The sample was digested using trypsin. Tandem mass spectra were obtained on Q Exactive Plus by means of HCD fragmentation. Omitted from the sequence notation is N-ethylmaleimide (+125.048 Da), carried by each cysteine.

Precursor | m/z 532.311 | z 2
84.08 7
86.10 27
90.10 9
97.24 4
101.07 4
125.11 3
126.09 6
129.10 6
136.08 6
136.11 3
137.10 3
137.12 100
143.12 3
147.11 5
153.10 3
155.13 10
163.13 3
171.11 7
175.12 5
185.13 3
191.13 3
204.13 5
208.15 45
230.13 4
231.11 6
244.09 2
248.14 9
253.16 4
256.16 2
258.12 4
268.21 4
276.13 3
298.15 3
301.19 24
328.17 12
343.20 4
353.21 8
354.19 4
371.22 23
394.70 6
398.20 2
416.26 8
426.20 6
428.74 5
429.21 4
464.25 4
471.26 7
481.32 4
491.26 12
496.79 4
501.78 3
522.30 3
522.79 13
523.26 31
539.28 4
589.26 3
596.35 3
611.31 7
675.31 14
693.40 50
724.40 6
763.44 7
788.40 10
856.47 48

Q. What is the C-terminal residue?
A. Lysine, i.e. K.

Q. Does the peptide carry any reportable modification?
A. Yes. What should be reported: a heavy SILAC label on K2 and a heavy SILAC label on K9.

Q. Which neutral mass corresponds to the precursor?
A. 1062.607 Da, the result of (m/z minus 1.00728) times 2.

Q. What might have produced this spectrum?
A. AK(+8.01)YPDNVLK(+8.01), probability 99%

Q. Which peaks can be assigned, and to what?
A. immonium L/I at 86.10, immonium Y at 136.08, y1-H2O at 137.12, y1 at 155.13, b2-NH3 at 191.13, b2 at 208.15, y2 at 268.21, b3-H2O at 353.21, b3-NH3 at 354.19, b3 at 371.22, int PDNV at 426.20, y7^2+ at 428.74, y4 at 481.32, y8^2+ at 496.79, int PDNVL at 539.28, y5 at 596.35, y6 at 693.40, y7 at 856.47

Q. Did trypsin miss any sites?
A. Count: 0.

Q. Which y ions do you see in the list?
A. y1, y2, y4, y5, y6, y7 and y8.

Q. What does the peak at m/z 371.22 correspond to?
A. Ion b3 is the peak at m/z 371.22: the first 3 residues (AKY), charge 1+.